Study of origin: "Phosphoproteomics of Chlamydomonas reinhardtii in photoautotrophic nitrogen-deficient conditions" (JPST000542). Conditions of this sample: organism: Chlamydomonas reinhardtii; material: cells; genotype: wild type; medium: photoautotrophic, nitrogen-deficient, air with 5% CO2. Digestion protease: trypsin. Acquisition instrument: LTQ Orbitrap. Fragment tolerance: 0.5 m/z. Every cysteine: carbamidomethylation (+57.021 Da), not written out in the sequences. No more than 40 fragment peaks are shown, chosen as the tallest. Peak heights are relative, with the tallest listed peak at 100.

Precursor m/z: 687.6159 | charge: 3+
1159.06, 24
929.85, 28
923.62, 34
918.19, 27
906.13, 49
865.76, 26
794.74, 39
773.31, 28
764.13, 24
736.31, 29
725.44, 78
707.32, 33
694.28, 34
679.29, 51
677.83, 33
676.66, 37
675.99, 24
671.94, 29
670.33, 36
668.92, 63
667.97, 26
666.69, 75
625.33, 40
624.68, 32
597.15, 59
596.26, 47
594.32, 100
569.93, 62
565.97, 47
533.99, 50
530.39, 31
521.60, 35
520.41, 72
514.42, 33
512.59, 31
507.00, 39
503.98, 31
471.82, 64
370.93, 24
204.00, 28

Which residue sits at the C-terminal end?
K (lysine).

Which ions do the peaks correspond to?
204.00 is y2 +GK, 594.32 is y6, 707.32 is y7 +L, 923.62 is y9 +ES, 906.13 is y16++, 596.26 is b5, 520.41 is b8++ +T(ph)M(ox)D, 929.85 is b16++, 679.29 is b6-H3PO4

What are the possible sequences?
(ac)-AHAHHT(ph)M(ox)DVESLSSSEGK
P(correct): 0.90
Could also be: (ac)-AHAHHTM(ox)DVES(ph)LSSSEGK, 0.10

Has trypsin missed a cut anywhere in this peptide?
No missed sites.

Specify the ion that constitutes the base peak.
The ion observed at m/z 594.32 is y6. It represents the last 6 residues (SSSEGK), charge 1+.

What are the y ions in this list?
y2, y6, y7, y9 and y16.